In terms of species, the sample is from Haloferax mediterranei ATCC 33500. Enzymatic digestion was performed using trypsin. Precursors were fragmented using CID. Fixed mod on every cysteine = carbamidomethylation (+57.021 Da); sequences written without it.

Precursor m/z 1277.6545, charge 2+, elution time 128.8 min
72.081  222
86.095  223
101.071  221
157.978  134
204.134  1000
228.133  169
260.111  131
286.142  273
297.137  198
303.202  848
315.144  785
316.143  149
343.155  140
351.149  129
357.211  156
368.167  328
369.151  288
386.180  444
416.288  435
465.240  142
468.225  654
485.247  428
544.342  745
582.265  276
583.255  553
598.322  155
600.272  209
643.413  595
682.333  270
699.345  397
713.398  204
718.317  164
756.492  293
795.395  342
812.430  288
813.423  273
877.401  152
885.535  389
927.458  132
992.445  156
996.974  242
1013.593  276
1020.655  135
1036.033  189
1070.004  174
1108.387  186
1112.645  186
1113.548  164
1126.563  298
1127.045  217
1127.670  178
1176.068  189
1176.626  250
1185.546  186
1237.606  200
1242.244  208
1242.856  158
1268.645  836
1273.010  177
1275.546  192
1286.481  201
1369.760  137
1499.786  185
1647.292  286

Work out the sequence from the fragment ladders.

Neutral mass 2553.294 Da (precursor m/z 1277.6545, 2+).

The y ladder begins at 19.018 (water plus a proton) and is read from the C-terminus:
y2 204.134: +185.116 = a gap that may be G + K (this step gives no order)
y3 303.202: +99.068 = V
y4 416.288: +113.086 = L/I
y5 544.342: +128.054 = Q
y6 643.413: +99.071 = V
y7 756.492: +113.079 = L/I
y8 885.535: +129.043 = E
y9 1013.593: +128.058 = Q
y ion 1369.760: +356.167 = a gap, not read here
Subtracting the last y ion from MH+: 1184.54 = a gap, not read here

The b series goes from the N-terminus, and its starting value is a proton (1.007):
b2 315.144: +314.137 = a gap that may be Q + W (this step gives no order)
b3 386.180: +71.036 = A
b4 485.247: +99.067 = V
b5 600.272: +115.025 = D
b6 699.345: +99.073 = V
b7 812.430: +113.085 = L/I
b8 927.458: +115.028 = D
b10 1185.546: +258.088 = tentatively E + E

Partial sequence: {314.137}AVDVLD{258.088}{356.167}QELVQLV{185.116}. I and L are not distinguished.

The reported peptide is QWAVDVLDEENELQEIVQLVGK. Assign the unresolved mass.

314.137 = QW (calculated 314.138)
258.088 = EE (calculated 258.085)
356.167 = NEL (calculated 356.170)
185.116 = GK (calculated 185.116)
The whole peptide comes to 2553.296 Da, against 2553.294 measured.

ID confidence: near certain, 99%
Peak assignments:
72.08  immonium V
86.10  immonium L/I
101.07  a1
204.13  y2
228.13  internal VQ
297.14  b2-H2O
303.20  y3
315.14  b2
368.17  b3-H2O
369.15  b3-NH3
386.18  b3
416.29  y4
468.23  b4-NH3
485.25  b4
544.34  y5
582.27  b5-H2O
583.26  b5-NH3
600.27  b5
643.41  y6
699.35  b6
756.49  y7
795.40  b7-NH3
812.43  b7
885.54  y8
927.46  b8
1013.59  y9
1185.55  b10
1268.65  precursor-H2O^2
1369.76  y12